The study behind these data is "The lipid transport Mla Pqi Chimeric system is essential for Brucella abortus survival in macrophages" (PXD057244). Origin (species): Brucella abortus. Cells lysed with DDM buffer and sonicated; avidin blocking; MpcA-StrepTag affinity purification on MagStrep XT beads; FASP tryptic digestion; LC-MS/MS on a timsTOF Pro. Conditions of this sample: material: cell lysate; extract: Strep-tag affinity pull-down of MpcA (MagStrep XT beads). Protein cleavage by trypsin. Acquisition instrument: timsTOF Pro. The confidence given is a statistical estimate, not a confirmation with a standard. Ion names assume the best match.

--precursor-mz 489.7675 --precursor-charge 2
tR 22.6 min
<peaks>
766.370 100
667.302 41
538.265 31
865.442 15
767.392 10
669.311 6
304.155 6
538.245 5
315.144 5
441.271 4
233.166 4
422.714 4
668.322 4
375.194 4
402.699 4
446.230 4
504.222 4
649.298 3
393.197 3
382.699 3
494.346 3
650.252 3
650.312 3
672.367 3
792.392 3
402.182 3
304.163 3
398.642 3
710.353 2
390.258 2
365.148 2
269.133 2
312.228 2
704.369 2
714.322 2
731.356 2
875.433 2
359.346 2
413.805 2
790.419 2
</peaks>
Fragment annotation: y2 +ER 304.163; y3 +A 375.194; y4 +Y 538.265; y5 +E 667.302; y6 +V 766.370; y7 +V 865.442; b3 +LVV 312.228; b4 +E 441.271; y5-H2O 649.298
Rank 1: LVVEYAER
Posterior probability: 99%
Modified residues: none; Monoisotopic mass: 977.5182 Da; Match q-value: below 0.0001; Protein's organism: Brucella abortus